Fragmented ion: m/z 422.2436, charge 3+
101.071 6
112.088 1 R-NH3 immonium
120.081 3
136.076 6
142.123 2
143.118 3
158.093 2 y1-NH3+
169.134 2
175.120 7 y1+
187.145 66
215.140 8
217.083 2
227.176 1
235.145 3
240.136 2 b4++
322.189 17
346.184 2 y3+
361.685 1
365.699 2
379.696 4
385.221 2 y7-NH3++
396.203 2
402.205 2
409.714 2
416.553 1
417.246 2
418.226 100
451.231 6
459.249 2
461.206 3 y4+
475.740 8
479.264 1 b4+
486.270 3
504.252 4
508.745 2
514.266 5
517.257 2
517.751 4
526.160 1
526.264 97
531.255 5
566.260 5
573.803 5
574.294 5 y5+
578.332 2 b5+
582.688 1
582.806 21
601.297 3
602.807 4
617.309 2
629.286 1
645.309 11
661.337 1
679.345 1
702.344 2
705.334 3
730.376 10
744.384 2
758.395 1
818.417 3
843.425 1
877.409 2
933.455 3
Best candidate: EVHLVILDNGR
Est. probability: 85%
Modified residues: none; Chemical formula: C55H93N17O17; Theoretical neutral mass: 1263.6935 Da; Precursor error: +12.2 ppm; Explained intensity: 6%; Bonds covered: 6 of 10; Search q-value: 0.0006; Protein: Iron-sulfur cluster-binding protein (DVU_1782, Q72B56); Order not shown by the fragments: E1-L4, N9-G10

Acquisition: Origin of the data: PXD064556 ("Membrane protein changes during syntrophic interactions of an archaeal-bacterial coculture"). The study's record names Nitratidesulfovibrio vulgaris str. Hildenborough and Methanococcus maripaludis S2. The sample: material: whole cells; medium: CCMA medium, anaerobic, 37 °C; time: stationary phase. Cleaved with trypsin. Acquired on Orbitrap Exploris 480 with HCD.